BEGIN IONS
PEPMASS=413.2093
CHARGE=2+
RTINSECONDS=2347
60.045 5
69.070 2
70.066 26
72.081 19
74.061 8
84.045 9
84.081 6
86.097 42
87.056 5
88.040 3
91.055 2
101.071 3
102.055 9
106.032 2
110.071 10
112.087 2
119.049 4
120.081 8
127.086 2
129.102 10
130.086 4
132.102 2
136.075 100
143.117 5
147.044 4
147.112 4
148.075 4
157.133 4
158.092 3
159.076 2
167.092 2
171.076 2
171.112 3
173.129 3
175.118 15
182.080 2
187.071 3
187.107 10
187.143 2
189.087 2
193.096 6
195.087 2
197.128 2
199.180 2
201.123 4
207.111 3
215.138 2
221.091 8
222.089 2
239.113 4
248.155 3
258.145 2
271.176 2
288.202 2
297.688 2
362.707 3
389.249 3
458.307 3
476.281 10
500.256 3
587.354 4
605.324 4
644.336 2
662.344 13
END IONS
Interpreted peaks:
| m/z | ion |
|---|---|
| 60.045 | immonium S |
| 74.061 | immonium T |
| 84.045 | immonium E-18 |
| 86.097 | immonium L/I |
| 102.055 | immonium E |
| 112.087 | immonium R-17 |
| 136.075 | immonium Y |
| 158.092 | y1-17 |
| 159.076 | internal GE-28 |
| 171.076 | internal ST-18 |
| 175.118 | y1 |
| 187.071 | internal GE |
| 187.143 | internal TL-28 |
| 189.087 | internal ST |
| 193.096 | a2 |
| 197.128 | internal TL-18 |
| 215.138 | internal TL |
| 221.091 | b2 |
| 271.176 | y2-17 |
| 288.202 | y2 |
| 389.249 | y3 |
| 476.281 | y4 |
| 605.324 | y5 |
| 644.336 | y6-18 |
| 662.344 | y6 |
Call: YGESTLR
Certainty: very high
Could also be: nothing close
Elemental formula: C35H56N10O13 | Calculated mass: 824.4028 Da | Mass error: +1.5 ppm | Explained intensity: 58% | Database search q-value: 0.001 | Protein match: 26S proteasome non-ATPase regulatory subunit 2 (psmd2, Q6PHK7) | Taxon: Danio rerio

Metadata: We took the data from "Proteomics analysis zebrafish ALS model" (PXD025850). The biological material was derived from Danio rerio. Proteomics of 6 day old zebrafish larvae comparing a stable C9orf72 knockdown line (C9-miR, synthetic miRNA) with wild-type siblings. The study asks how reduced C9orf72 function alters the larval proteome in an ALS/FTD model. Proteins were subjected to digestion with trypsin. The spectra were recorded on Q Exactive.